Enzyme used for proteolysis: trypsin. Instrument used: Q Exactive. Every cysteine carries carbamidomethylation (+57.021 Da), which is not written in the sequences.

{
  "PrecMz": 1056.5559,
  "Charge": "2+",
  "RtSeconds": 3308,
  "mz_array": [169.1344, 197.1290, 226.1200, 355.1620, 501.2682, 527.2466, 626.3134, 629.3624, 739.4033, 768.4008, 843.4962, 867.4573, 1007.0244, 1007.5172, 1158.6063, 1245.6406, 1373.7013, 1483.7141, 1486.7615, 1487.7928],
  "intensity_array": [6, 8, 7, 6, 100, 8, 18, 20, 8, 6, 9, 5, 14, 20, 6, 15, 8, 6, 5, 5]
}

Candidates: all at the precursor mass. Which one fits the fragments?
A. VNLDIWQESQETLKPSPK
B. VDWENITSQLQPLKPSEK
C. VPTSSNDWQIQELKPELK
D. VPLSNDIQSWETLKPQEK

VPLSNDIQSWETLKPQEK, candidate D.

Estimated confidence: very strong
Fragment assignments: 501.2682: y4; 629.3624: y5; 843.4962: y7; 1158.6063: y9; 1245.6406: y10; 1373.7013: y11; 1486.7615: y12; 1007.0244: y17++; 197.1290: b2; 626.3134: b6; 739.4033: b7; 867.4573: b8; 1483.7141: b13; 169.1344: a2; 226.1200: internal-PQ; 355.1620: internal-PQE; 527.2466: internal-PLSND; 1007.5172: y17++ 13C